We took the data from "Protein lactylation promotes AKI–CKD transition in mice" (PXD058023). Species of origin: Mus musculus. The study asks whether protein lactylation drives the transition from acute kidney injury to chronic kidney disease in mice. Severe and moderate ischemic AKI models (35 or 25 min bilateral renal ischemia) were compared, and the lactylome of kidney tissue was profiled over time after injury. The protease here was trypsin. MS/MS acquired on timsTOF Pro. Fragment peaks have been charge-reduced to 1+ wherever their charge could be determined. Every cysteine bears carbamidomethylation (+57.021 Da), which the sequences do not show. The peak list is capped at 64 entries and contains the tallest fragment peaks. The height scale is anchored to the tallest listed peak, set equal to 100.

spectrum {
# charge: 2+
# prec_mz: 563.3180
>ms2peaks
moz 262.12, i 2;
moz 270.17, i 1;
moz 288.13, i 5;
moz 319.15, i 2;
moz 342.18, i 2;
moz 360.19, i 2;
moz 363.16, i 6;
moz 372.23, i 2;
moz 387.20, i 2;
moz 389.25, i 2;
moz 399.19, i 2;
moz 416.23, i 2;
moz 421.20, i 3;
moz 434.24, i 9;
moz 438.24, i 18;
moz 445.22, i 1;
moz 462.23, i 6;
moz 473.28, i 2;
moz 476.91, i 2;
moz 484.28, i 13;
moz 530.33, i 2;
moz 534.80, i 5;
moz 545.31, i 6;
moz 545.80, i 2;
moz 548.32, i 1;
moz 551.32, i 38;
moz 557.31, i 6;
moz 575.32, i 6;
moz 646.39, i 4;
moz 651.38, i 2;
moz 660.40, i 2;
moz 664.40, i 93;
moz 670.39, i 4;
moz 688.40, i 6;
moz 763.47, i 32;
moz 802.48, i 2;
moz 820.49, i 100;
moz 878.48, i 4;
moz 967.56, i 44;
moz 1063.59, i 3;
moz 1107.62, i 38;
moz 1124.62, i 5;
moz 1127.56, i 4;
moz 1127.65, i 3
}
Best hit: GTFGVLLW(+3.99)TK, probability 90%
Modifications: oxidation to kynurenine on W8 | Chemical formula: C54H84N12O14 | Calculated mass: 1124.6230 Da | Observed mass: 1124.621 Da
Identified fragments:
288.13	b3-H2O
363.16	b4
421.20	y3-NH3
434.24	a5
438.24	y3
462.23	b5
484.28	y8++
534.80	y9++
551.32	y4
557.31	b6-H2O
575.32	b6
646.39	y5-H2O
664.40	y5
670.39	b7-H2O
688.40	b7
763.47	y6
802.48	y7-H2O
820.49	y7
878.48	b8
967.56	y8